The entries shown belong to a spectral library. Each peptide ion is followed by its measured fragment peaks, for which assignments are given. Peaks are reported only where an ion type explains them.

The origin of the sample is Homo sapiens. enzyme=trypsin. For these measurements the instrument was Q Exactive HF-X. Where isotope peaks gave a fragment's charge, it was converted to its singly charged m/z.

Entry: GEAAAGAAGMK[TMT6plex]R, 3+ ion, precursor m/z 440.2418
```text
990.572  100.0 "y8"
187.071  88.9 "b2"
919.535  74.8 "y7"
1061.609  68.7 "y9"
1132.646  63.8 "y10"
159.076  63.7 "a2"
258.109  26.2 "b3"
230.170  22.1 "intact tag"
175.119  21.8 "y1"
143.082  20.3 "internal AA"
115.087  18.2 "internal AA-CO"
102.055  16.4 "Imm-E"
200.103  15.9 "internal AAG"
703.413  11.9 "y4-NH3"
791.477  10.9 "y5"
862.512  8.0 "y6"
271.140  7.2 "internal AAAG"
774.451  6.3 "y5-NH3"
902.509  6.0 "y7-NH3"
112.087  4.9 "Imm-R-NH3"
515.350  4.8 "y2-NH3"
158.093  4.0 "y1-NH3"
360.723  3.8 "y4++"
387.729  3.7 "y5-NH3++"
240.098  3.2 "b3-H2O"
720.440  3.1 "y4"
487.276  2.7 "y8-NH3++"
646.392  2.5 "y3-NH3"
329.145  2.2 "b4"
```
Estimated confidence: 0.99

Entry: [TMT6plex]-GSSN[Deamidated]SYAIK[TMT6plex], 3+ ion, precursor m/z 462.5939
```text
136.076  100.0 "Imm-Y"
376.275  98.8 "y1"
489.360  57.4 "y2"
230.170  48.1 "intact tag"
663.315  46.8 "b5"
576.283  45.8 "b4"
560.397  31.9 "y3"
645.304  30.4 "b5-H2O"
826.378  13.1 "b6"
798.384  10.0 "a6"
635.319  8.4 "a5"
207.113  6.4 "internal YA-CO"
374.224  5.0 "b2"
897.416  4.0 "b7"
287.191  3.6 "b1"
235.108  2.9 "internal YA"
359.249  2.7 "y1-NH3"
433.260  2.4 "a3"
869.419  2.4 "a7"
723.460  2.4 "y4"
```
Estimated confidence: 0.98

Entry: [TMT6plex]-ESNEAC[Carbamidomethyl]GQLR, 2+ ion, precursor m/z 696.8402
```text
1392.674  100.0 "precursor"
175.119  15.1 "y1"
230.170  12.7 "intact tag"
689.330  10.7 "b4"
1034.468  10.1 "y9"
760.368  8.9 "b5"
359.213  7.0 "b1"
704.351  6.2 "y6"
1105.479  5.8 "b8"
331.218  5.3 "a1"
920.399  3.9 "b6"
977.420  3.6 "b7"
133.043  3.3 "Imm-C(cam)"
158.092  3.1 "y1-NH3"
271.176  3.1 "y2-NH3"
560.288  2.9 "b3"
661.336  2.7 "a4"
687.835  2.7 "precursor-H2O++"
892.404  2.7 "a6"
346.118  2.4 "internal C[Carbamidomethyl]GQ"
1077.482  2.1 "a8"
446.245  2.1 "b2"
473.284  2.1 "y4"
101.071  2.0 "Imm-Q"
947.435  1.8 "y8"
833.394  1.6 "y7"
288.203  1.3 "y2"
633.314  1.3 "y5"
732.372  1.2 "a5"
112.087  1.2 "Imm-R-NH3"
616.286  1.1 "y5-NH3"
930.409  1.0 "y8-NH3"
```
Estimated confidence: 0.99

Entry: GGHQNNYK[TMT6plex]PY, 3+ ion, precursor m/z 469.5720
```text
230.170  100.0 "intact tag"
279.134  75.2 "y2"
110.071  37.5 "Imm-H"
252.109  23.7 "b3"
136.076  21.3 "Imm-Y"
234.099  11.3 "b3-H2O"
380.168  9.2 "b4"
224.114  5.7 "a3"
591.227  5.4 "b6-NH3"
608.254  5.0 "b6"
749.415  4.8 "internal NNYK[TMT6plex]"
1111.550  3.8 "b8-NH3"
636.393  3.4 "y3"
494.211  3.0 "b5"
1128.577  2.7 "b8"
182.081  2.6 "y1"
362.157  2.0 "b4-H2O"
```
Estimated confidence: 0.99

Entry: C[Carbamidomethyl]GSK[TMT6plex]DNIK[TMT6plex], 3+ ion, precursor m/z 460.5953
```text
376.276  100.0 "y1"
230.170  62.7 "intact tag"
489.360  29.9 "y2"
133.043  19.8 "a1"
777.376  13.7 "b5"
1162.721  13.6 "y6"
1219.743  12.0 "y7"
603.404  11.2 "y3"
218.059  10.4 "b2"
617.347  10.1 "internal GSK[TMT6plex]D"
1075.688  8.0 "y5"
305.091  7.9 "b3"
190.065  7.3 "a2"
502.319  7.2 "internal GSK[TMT6plex]"
560.327  7.1 "internal SK[TMT6plex]D"
718.430  7.1 "y4"
759.366  6.3 "b5-H2O"
662.349  6.1 "b4"
874.393  5.1 "b6-NH3"
644.340  4.9 "b4-H2O"
473.292  4.9 "internal K[TMT6plex]D"
445.297  4.2 "internal SK[TMT6plex]"
645.322  4.0 "b4-NH3"
1202.715  4.0 "y7-NH3"
586.376  4.0 "y3-NH3"
427.287  3.9 "internal SK[TMT6plex]-H2O"
287.081  3.3 "b3-H2O"
359.249  3.1 "y1-NH3"
230.077  3.0 "internal DN"
484.308  2.6 "internal GSK[TMT6plex]-H2O"
1145.694  2.6 "y6-NH3"
760.349  2.5 "b5-NH3"
701.404  2.4 "y4-NH3"
```
Estimated confidence: 0.99